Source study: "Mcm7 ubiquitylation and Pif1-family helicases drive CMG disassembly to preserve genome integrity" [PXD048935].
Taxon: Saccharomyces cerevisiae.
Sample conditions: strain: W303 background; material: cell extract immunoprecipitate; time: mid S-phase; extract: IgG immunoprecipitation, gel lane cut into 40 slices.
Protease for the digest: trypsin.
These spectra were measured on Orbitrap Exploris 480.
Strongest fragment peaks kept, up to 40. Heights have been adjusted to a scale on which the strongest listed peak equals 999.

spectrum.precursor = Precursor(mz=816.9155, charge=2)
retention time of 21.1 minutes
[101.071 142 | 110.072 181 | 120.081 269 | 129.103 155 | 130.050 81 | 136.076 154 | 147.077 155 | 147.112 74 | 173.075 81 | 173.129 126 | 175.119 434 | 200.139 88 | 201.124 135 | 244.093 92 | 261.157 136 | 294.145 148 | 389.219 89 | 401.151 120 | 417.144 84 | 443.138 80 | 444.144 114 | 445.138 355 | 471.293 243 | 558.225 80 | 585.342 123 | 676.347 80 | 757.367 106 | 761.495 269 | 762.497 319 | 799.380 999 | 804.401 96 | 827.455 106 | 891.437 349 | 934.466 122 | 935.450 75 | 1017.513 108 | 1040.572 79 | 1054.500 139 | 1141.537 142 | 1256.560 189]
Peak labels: 147.112 (y1 +K); 261.157 (y2 +N); 471.293 (y4 +PI); 585.342 (y5 +N); 827.455 (y7 +EI); 1040.572 (y9 +NV); 244.093 (b2 +QD); 129.103 (y1-H2O); 101.071 (a1); 120.081 (immonium F)
Best hit: QDFTTNVEINPINK - very strong
PTMs: none
Calculated monoisotopic mass: 1631.8155 Da
Error: +0.6 ppm
Share of listed intensity explained: 21%
Bonds covered: 7 of 13
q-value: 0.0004
From protein: NET1-associated nuclear protein 1 (NAN1, Q02931)
Location: 434-447
Protein's organism: Saccharomyces cerevisiae
Observed mass: 1631.816 Da